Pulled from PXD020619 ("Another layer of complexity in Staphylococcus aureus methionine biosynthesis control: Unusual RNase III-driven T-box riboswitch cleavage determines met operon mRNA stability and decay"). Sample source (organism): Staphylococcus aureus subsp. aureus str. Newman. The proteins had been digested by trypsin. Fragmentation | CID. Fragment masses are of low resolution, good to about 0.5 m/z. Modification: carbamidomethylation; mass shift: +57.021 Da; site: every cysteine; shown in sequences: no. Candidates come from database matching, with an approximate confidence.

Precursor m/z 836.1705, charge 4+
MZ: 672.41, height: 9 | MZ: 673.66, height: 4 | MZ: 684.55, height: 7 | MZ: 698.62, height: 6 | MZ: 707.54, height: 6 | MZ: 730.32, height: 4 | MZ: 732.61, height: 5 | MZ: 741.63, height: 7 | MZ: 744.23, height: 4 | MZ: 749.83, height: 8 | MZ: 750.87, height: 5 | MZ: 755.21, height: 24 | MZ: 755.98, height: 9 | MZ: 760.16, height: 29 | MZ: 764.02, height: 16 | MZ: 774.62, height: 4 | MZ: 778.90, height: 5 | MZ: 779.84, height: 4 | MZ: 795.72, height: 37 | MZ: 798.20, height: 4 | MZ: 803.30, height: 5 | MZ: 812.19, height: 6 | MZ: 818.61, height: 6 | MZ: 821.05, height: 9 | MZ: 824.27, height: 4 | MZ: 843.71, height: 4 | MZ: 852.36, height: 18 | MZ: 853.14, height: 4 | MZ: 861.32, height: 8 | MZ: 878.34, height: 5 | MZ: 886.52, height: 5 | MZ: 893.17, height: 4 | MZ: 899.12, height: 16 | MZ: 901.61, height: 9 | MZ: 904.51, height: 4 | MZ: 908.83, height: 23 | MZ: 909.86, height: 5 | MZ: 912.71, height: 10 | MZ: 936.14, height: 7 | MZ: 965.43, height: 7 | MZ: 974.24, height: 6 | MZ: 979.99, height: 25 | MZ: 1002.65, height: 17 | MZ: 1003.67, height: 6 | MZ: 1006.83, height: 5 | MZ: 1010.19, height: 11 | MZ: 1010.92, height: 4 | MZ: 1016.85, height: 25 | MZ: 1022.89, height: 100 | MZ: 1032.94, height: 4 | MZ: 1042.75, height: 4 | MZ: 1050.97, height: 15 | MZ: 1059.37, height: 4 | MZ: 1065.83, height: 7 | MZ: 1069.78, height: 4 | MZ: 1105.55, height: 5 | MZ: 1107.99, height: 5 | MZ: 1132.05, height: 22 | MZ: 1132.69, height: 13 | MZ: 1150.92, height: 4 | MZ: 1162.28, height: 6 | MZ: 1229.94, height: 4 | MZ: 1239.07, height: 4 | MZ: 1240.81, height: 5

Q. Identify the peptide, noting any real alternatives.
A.
1) FEENQISGHSLGNLLIAGMTNITNDFGHAIK - confident

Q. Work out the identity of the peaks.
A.
795.72  y15++
760.16  y14++
979.99  y28+++
908.83  y17++
852.36  y16++
1002.65  y9
764.02  b14++
899.12  y26+++
1050.97  y20++
912.71  b17++
672.41  y6
901.61  y8
1003.67  y9 iso1

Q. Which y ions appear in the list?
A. y6, y8, y9, y14, y15, y16, y17, y20, y26 and y28.

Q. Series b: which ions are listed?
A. b14 and b17.